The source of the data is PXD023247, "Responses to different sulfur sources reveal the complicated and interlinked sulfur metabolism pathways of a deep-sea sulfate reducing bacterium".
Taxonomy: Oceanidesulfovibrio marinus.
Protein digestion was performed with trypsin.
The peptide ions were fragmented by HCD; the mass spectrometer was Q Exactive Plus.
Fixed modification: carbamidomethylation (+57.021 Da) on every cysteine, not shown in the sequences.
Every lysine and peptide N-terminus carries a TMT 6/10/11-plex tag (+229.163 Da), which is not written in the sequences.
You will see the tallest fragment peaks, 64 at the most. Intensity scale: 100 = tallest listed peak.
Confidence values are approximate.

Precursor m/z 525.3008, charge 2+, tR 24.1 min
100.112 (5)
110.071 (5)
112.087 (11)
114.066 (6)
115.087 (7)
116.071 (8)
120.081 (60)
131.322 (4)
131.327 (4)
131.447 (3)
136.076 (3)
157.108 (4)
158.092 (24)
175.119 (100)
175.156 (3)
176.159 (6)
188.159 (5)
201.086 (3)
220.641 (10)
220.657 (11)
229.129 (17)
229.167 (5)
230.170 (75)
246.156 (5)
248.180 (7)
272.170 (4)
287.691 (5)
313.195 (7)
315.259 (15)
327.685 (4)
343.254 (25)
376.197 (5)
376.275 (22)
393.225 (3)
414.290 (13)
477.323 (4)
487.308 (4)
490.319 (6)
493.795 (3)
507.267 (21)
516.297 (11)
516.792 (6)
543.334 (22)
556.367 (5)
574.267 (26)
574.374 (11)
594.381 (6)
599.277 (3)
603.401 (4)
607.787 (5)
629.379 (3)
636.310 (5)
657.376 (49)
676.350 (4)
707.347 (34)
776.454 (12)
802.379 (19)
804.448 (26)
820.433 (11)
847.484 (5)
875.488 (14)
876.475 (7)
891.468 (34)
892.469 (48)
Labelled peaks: 175.119 (y1 +R), 246.156 (y2 +A), 393.225 (y3 +F), 507.267 (y4 +N), 636.310 (y5 +E), 707.347 (y6 +A), 343.254 (b1 +I), 414.290 (b2 +A), 543.334 (b3 +E), 657.376 (b4 +N), 804.448 (b5 +F), 875.488 (b6 +A), 157.108 (y1-H2O), 158.092 (y1-NH3), 229.129 (y2-NH3), 376.197 (y3-NH3), 315.259 (a1), 629.379 (a4), 776.454 (a5), 847.484 (a6), 516.297 (prec-H2O++), 516.792 (prec-NH3++), 201.086 (int(AE)), 112.087 (Imm-R-NH3), 120.081 (Imm-F), 230.170 (intact tag)
Candidates:
- IAENFAR [99%]
PTMs: only the fixed ones; Chemical formula: C44[13C]4H77N12[15N]O13; Theoretical neutral mass: 1048.5868 Da; Precursor mass error: +0.2 ppm; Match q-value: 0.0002; Order not shown by the fragments: none